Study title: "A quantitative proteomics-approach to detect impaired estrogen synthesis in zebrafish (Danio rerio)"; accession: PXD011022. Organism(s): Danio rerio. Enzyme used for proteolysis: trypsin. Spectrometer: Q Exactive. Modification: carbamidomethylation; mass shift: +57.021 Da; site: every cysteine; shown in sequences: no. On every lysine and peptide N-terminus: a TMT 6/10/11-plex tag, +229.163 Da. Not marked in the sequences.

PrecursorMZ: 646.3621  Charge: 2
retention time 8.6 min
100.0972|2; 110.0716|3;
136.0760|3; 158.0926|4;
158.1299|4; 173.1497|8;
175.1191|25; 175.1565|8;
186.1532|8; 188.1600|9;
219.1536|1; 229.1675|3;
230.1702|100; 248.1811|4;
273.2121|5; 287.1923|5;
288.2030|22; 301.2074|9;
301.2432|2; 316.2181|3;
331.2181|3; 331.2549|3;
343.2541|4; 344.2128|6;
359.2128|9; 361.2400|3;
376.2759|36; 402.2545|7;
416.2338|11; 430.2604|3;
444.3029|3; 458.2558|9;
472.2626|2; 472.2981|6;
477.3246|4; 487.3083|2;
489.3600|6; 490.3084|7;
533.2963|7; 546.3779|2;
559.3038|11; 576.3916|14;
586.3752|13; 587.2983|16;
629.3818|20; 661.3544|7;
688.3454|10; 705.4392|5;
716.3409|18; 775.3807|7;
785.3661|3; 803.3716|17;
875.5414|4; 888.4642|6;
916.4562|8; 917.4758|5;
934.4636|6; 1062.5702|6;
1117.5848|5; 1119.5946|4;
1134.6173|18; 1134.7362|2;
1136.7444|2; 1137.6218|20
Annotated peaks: 376.2759 [y1+] | 489.3600 [y2+] | 576.3916 [y3+] | 705.4392 [y4+] | 287.1923 [b1+] | 344.2128 [b2+] | 458.2558 [b3+] | 587.2983 [b4+] | 716.3409 [b5+] | 803.3716 [b6+] | 916.4562 [b7+] | 785.3661 [b6-H2O+] | 316.2181 [a2+] | 430.2604 [a3+] | 559.3038 [a4+] | 688.3454 [a5+] | 775.3807 [a6+] | 888.4642 [a7+] | 230.1702 [intact tag]
Best match: GGNEESLK
Conf.: firm, 99%
Could also be: n/a
PTMs: only the fixed ones
Molecular formula: C49[13C]8H96N12[15N]2O19
Share of listed intensity explained: 49%
Cleavages seen: 7 of 7
Taxon: Danio rerio
Neutral mass: 1290.710 Da